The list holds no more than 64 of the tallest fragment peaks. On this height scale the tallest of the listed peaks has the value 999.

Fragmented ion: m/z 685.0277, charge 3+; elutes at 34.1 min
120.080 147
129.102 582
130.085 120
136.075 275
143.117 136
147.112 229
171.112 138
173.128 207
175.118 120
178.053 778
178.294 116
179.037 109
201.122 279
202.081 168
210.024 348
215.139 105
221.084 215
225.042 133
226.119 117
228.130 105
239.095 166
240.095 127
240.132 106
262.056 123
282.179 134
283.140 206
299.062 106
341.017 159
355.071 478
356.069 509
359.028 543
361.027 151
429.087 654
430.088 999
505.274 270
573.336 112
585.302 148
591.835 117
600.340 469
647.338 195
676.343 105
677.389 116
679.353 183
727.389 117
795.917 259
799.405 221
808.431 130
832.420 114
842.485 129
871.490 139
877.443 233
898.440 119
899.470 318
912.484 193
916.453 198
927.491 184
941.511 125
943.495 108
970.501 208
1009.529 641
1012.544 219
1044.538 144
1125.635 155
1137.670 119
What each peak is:
- 147.112: y1 +K
- 585.302: y4 +FYQ
- 799.405: y6 +VD
- 912.484: y7 +L
- 1009.529: y8 +P
- 505.274: y8++
- 727.389: y12++
- 795.917: y13++ +H
- 877.443: y14++ +Y
- 970.501: y16++ +SV
- 647.338: y16+++
- 201.122: b2 +LS
- 916.453: b8
- 1044.538: b9 +K
- 677.389: b12++ +PLV
- 808.431: b14++ +DF
- 129.102: y1-H2O
- 130.085: y1-NH3
- 282.179: b3-H2O
- 898.440: b8-H2O
- 173.128: a2
- 679.353: precursor-NH3+++
- 120.080: Imm-F
- 136.075: Imm-Y
Best match: LSVYHSQTKPLVDFYQK
Posterior probability: 0.99
Modified residues: none; Formula: C96H145N23O27; Share of listed intensity explained: 36%; Cleavages seen: 13 of 16; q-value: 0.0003; Residues whose order the peaks leave open: S6-T8, Y15-Q16

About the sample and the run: Protein digestion was performed with trypsin. Precursors were fragmented using HCD; instrument: LTQ Orbitrap Elite.